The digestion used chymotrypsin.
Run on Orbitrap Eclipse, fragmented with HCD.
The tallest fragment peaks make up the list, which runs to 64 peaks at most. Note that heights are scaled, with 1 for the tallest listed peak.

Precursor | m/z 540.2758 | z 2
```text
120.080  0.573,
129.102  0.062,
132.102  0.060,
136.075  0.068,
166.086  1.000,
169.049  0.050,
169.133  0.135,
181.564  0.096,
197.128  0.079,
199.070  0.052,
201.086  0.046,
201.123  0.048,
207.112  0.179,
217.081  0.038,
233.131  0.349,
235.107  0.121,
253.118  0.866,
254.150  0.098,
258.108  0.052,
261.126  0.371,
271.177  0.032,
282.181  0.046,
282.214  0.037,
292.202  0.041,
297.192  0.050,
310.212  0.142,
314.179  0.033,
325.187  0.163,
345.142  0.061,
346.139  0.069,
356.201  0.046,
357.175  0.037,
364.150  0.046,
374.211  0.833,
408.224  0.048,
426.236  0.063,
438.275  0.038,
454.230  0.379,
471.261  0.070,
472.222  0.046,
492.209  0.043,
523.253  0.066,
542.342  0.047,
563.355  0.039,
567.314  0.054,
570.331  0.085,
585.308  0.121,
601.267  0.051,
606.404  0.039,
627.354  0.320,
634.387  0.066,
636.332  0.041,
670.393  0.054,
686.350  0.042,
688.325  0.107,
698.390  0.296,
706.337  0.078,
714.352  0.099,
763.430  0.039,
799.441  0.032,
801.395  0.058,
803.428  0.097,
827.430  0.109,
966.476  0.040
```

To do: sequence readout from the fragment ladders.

For precursor m/z 540.2758 and charge 2+: neutral mass 1078.537 Da.

y-ion ladder, read starting at the C-terminus, from H2O plus a proton (19.018):
y1 166.086: +147.068 = F
y2 253.118: +87.032 = S
y? 706.337: +453.219 = a stretch that the mass alone does not identify
How far from the last y ion to MH+? 373.21 = a stretch that the mass alone does not identify

b ladder from the N-terminus, baseline proton = 1.007:
b2 261.126: +260.119 = possibly L/I + M(+15.99), or P + Y
b3 374.211: +113.085 = L/I
b4 471.261: +97.050 = P
b5 570.331: +99.070 = V
b6 627.354: +57.023 = G
b7 698.390: +71.036 = A
b8 827.430: +129.040 = E
Whole peptide (MH+, less water) minus the last b ion: 234.10 = possibly A + Y, or F + S, or H + P

Together the steps give (260.119 Da)LPVGAESF, with each open stretch written as its mass. L is written for L/I.

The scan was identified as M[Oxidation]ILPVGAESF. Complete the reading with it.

260.119 Da is M[Oxidation]I, whose residues add up to 260.119.
The peptide's calculated mass is 1078.537 Da.

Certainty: 99%
Explained peaks: 120.080: imm F | 166.086: y1 | 197.128: b2-CH4SO | 199.070: int(ES-H2O) | 201.086: int(AE) | 217.081: int(ES) | 233.131: a2 | 235.107: y2-H2O | 253.118: y2 | 254.150: int(PVG) | 258.108: int(GAE) | 261.126: b2 | 310.212: b3-CH4SO | 325.187: int(PVGA) | 345.142: int(GAES) | 356.201: b3-H2O | 357.175: int(VGAE) | 364.150: y3-H2O | 374.211: b3 | 454.230: int(PVGAE) | 471.261: b4 | 492.209: y5-H2O | 563.355: b6-CH4SO | 570.331: b5 | 627.354: b6 | 634.387: b7-CH4SO | 670.393: a7 | 688.325: y7-H2O | 698.390: b7 | 706.337: y7 | 763.430: b8-CH4SO | 799.441: a8 | 827.430: b8